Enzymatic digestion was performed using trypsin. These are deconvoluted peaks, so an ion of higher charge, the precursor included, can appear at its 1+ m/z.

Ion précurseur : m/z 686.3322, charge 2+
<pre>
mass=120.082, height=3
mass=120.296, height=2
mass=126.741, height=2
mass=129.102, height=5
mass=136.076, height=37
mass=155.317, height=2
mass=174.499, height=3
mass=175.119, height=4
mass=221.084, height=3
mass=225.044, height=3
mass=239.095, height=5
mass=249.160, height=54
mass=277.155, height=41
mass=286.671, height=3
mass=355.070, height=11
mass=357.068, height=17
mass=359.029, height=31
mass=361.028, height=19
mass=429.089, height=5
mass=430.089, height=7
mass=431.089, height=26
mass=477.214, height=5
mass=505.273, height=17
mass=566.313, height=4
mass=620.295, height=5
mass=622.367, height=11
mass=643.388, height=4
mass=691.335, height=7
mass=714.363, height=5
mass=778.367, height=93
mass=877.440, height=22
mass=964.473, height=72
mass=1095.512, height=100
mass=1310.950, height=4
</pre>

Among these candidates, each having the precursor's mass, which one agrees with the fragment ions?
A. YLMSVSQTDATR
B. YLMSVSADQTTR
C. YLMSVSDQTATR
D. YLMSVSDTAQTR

(B)

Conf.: 99%
Labelled peaks: {"136.08": "immonium Y", "175.12": "y1", "249.16": "a2", "277.16": "b2", "477.21": "b4-H2O", "505.27": "y4", "620.30": "y5", "691.34": "y6", "778.37": "y7", "877.44": "y8", "964.47": "y9", "1095.51": "y10"}